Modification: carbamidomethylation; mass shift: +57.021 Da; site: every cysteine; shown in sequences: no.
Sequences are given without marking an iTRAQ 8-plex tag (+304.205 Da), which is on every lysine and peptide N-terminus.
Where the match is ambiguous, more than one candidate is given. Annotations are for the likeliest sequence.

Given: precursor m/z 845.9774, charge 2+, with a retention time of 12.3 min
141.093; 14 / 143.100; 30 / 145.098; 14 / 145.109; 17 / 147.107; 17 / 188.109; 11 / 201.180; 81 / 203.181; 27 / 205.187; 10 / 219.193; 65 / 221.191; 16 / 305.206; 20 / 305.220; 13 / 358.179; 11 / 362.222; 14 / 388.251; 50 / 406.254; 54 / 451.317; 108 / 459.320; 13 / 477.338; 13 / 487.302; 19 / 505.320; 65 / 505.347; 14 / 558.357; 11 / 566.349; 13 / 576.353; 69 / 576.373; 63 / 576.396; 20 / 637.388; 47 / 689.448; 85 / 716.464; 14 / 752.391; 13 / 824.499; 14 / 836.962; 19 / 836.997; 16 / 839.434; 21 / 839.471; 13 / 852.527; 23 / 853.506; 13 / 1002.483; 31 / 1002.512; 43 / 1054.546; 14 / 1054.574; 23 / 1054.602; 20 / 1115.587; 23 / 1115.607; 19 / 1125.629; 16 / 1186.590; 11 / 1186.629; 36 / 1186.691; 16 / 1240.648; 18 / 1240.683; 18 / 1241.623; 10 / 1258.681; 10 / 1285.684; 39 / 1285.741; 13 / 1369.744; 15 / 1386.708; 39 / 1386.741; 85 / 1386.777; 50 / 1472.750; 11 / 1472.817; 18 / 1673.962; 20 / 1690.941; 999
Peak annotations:
451.317  y(1)
566.349  y(2)
637.388  y(3)
839.434  y(5)
1002.512  y(6)
1115.587  y(7)
1186.629  y(8)
1285.684  y(9)
406.254  b(1)
505.320  b(2)
576.373  b(3)
689.448  b(4)
852.527  b(5)
1054.574  b(7)
1125.629  b(8)
1240.648  b(9)
558.357  b(3)-H2O
477.338  a(2)
836.962  prec-H2O++
1690.941  prec
Possible sequences:
- TVAIYSDADK	0.99
Elemental formula: C61[13C]14H123N17[15N]2O24
Share of listed intensity explained: 63%
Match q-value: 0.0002
From protein: Methylcrotonoyl-CoA carboxylase subunit alpha (Ahy_A02g008765, A0A445EFE9)
Residues: 78-87
Precursor neutral mass: 1689.940 Da
Order not shown by the fragments: S6-D7

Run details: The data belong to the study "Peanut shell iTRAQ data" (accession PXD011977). This one is from Arachis hypogaea. Sample details: run type: fraction series; material: shell; extract: high-pH reversed-phase peptide fraction; itraq channels: mixed treatment conditions. The digest was prepared with trypsin. The measurements were made on TripleTOF 5600.